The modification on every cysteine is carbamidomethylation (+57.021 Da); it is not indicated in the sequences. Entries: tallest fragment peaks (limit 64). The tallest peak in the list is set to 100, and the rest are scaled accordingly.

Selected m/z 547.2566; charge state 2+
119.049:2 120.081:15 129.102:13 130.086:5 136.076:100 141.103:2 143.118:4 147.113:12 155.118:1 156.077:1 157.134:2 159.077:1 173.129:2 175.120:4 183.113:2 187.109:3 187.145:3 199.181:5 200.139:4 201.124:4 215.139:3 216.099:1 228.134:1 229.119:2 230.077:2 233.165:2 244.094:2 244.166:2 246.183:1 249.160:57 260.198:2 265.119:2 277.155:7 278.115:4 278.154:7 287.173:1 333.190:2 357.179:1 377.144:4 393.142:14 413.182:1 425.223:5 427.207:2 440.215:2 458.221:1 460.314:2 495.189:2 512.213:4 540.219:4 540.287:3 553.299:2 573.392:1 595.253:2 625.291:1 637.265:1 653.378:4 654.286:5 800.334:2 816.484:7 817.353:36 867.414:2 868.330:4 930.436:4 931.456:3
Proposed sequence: YIYNDFMK (0.99)
Elemental formula: C52H72N10O14S; Precursor error: +3.3 ppm; Matched intensity: 73%; Backbone bonds with an ion: 6 of 7; Observed mass: 1092.499 Da
Assigned peaks: imm(F) (120.08), y1-H2O (129.10), y1-NH3 (130.09), imm(Y) (136.08), y1 (147.11), internal ND (230.08), a2 (249.16), b2 (277.16), internal YN (278.12), y2 (278.15), internal NDF (377.14), internal YND (393.14), y3 (425.22), b3 (440.22), y5-NH3 (637.27), y5 (654.29), y6-NH3 (800.33), y6 (817.35), y7 (930.44)

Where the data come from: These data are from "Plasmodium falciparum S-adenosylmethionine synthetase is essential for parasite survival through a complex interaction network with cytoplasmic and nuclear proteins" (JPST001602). Proteins were subjected to digestion with trypsin. For these spectra the fragmentation method was HCD.